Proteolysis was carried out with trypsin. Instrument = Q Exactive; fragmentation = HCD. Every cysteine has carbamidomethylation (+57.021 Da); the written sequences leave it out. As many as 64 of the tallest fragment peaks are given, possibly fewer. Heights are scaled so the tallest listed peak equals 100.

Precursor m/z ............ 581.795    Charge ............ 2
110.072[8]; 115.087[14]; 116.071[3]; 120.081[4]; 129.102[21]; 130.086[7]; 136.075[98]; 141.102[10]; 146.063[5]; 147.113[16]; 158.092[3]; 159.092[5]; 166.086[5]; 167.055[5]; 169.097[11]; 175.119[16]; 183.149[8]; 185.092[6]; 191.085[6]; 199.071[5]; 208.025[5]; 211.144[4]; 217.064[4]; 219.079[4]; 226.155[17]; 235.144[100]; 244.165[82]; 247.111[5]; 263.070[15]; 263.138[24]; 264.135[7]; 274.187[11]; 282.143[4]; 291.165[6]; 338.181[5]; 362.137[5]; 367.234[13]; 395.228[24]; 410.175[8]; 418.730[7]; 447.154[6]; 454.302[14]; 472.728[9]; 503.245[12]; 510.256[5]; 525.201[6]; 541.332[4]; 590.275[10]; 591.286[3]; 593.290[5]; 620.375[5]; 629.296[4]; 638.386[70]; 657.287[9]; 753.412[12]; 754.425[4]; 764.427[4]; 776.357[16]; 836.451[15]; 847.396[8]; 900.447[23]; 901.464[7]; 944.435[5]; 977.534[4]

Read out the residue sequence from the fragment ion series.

Neutral precursor mass: 1161.575 Da, from m/z 581.795 at charge 2+.

Stepping through the y ions from the C-terminus, beginning from water plus a proton (19.018):
y1 147.113: +128.095 = K
y2 244.165: +97.052 = P
y4 454.302: +210.137 = a gap that may be L/I + P (this step gives no order)
y5 541.332: +87.030 = S
y6 638.386: +97.054 = P
y7 753.412: +115.026 = D
y8 900.447: +147.035 = M(+15.99)
What is left from the last y ion to MH+: 262.14 = a gap that may be V + Y (this step gives no order)

b series, reading in from the N-terminus, initial value a proton (1.007):
b2 263.138: +262.131 = a gap that may be V + Y (this step gives no order)
b3 410.175: +147.037 = M(+15.99)
b4 525.201: +115.026 = D

Reading, N- to C-terminus: (262.131 Da)M(ox)DPS(210.137 Da)PK (unresolved stretches are given as masses).

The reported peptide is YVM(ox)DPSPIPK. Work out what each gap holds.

- YV: calculated 262.132, observed 262.131
- PI: calculated 210.137, observed 210.137
Whole peptide: calculated 1161.574 Da, measured 1161.575.

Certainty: very strong
Peaks accounted for: 147.113 is y1+ | 244.165 is y2+ | 454.302 is y4+ | 541.332 is y5+ | 638.386 is y6+ | 753.412 is y7+ | 900.447 is y8+ | 263.138 is b2+ | 410.175 is b3+ | 525.201 is b4+ | 129.102 is y1-H2O+ | 130.086 is y1-NH3+ | 226.155 is y2-H2O+ | 620.375 is y6-H2O+ | 836.451 is y8-CH4SO+ | 235.144 is a2+ | 183.149 is internal PI-CO | 185.092 is internal PS | 211.144 is internal PI | 247.111 is internal VM(ox) | 263.070 is internal M(ox)D | 264.135 is internal PSP-H2O | 282.143 is internal PSP | 362.137 is internal VM(ox)D | 395.228 is internal PSPI | 447.154 is internal M(ox)DPS | 136.075 is imm(Y)